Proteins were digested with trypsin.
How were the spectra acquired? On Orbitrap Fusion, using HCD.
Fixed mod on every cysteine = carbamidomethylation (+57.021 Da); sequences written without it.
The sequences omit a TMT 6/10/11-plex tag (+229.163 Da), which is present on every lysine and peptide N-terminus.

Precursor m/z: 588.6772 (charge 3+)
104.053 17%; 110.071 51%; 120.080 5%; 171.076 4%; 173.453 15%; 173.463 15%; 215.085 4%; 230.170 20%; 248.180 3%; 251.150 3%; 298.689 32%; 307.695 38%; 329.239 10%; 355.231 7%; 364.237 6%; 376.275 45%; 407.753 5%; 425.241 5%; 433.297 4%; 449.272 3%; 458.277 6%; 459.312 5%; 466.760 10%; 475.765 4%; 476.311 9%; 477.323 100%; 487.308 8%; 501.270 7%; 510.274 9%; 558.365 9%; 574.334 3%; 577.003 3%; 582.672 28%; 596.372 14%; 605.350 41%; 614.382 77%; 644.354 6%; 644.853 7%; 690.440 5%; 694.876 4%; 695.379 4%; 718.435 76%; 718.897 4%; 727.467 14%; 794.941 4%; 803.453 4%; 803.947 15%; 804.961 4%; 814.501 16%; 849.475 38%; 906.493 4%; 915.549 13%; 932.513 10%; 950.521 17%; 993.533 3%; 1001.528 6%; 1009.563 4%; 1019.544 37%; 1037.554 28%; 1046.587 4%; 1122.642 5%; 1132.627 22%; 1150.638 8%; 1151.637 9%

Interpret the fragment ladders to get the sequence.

The precursor is at m/z 588.6772, its charge is 3+, and its neutral mass is 1763.010 Da.

y ladder, starting at 19.018 for water plus a proton, read from the C-terminus:
y1 376.275: +357.257 = K(+229.16)
y2 477.323: +101.048 = T
y3 614.382: +137.059 = H
y4 727.467: +113.085 = L/I
y5 814.501: +87.034 = S
y6 915.549: +101.048 = T
y7 1046.587: +131.038 = M
Delta mass, final y ion to intact peptide (MH+): 717.43 = a gap of unknown composition

For the b series, read from the N-terminus and start from a proton (1.007):
b1 329.239: +328.232 = V with the terminal +229.16
b2 476.311: +147.072 = F
b3 605.350: +129.039 = E
b4 718.435: +113.085 = L/I
b5 849.475: +131.040 = M
b6 950.521: +101.046 = T
b7 1037.554: +87.033 = S
b8 1150.638: +113.084 = L/I
Last b -> MH+ - H2O (whole peptide): 595.37 = a gap of unknown composition

The sequence assigned to this spectrum is VFELMTSLHTK, and its computed mass is 1763.006 Da. These steps cannot tell L from I.

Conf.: high, 99%
Marked peaks: 477.323 is y2, 614.382 is y3, 718.435 is b4, 110.071 is Imm-H, 376.275 is y1, 605.350 is b3, 307.695 is y3++, 849.475 is b5, 1019.544 is b7-H2O, 298.689 is y3-H2O++, 582.672 is prec-H2O+++, 1037.554 is b7, 1132.627 is b8-H2O, 230.170 is whole tag, 950.521 is b6, 104.053 is Imm-M, 814.501 is y5, 596.372 is y3-H2O, 727.467 is y4, 915.549 is y6, 329.239 is b1, 932.513 is b6-H2O, 1151.637 is b8 isotope, 476.311 is b2, 1150.638 is b8, 644.853 is b9++ isotope, 355.231 is y4-H2O++, 644.354 is b9++, 458.277 is y6++, 364.237 is y4++, 120.080 is Imm-F, 1122.642 is a8, 407.753 is y5++, 459.312 is y2-H2O, 690.440 is a4, 695.379 is b10++ isotope, 1009.563 is a7, 694.876 is b10++, 1046.587 is y7, 251.150 is int LH, 449.272 is y6-H2O++